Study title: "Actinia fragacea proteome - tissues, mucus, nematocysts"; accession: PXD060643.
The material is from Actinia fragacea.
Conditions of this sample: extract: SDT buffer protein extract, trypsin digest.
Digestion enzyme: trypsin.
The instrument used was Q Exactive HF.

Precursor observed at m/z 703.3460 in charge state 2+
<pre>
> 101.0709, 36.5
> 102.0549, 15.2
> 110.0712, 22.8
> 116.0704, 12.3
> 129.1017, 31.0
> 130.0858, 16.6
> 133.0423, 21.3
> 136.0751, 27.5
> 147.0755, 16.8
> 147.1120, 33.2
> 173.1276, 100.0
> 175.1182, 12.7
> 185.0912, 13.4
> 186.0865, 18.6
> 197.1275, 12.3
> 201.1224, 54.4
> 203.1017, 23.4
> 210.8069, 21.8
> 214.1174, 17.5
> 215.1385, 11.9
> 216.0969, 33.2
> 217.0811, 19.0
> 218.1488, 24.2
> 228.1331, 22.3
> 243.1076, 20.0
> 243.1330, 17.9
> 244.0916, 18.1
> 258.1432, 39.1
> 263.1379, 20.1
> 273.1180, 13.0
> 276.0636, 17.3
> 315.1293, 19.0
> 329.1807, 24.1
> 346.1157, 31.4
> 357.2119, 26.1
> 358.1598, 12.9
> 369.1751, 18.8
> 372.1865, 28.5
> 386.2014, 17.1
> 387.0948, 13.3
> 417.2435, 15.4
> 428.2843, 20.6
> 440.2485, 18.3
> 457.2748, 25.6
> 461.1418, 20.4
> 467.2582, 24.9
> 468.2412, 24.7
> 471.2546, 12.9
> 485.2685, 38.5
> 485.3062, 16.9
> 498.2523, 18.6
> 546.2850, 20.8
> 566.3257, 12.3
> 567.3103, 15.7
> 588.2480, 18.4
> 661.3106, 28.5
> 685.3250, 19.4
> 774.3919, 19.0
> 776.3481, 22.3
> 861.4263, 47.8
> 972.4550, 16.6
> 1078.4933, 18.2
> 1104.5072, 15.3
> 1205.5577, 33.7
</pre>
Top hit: SITDQSLDEAQAK, probability 0.99
Formula: C57H96N16O25
Explained intensity: 37%
Bond coverage: 9 of 12
Observed mass: 1404.677 Da
Peak annotations: {"173.1276": "a(2)", "201.1224": "b(2)", "861.4263": "y(8)", "101.0709": "Imm-Q", "1205.5577": "y(11)", "147.1120": "y(1)", "129.1017": "y(1)-H2O", "661.3106": "y(6)", "218.1488": "y(2)", "329.1807": "y(3)-NH3", "546.2850": "y(5)", "774.3919": "y(7)", "130.0858": "y(1)-NH3", "972.4550": "y(9)-NH3", "417.2435": "y(4)", "1104.5072": "y(10)", "102.0549": "Imm-E", "358.1598": "int LDE"}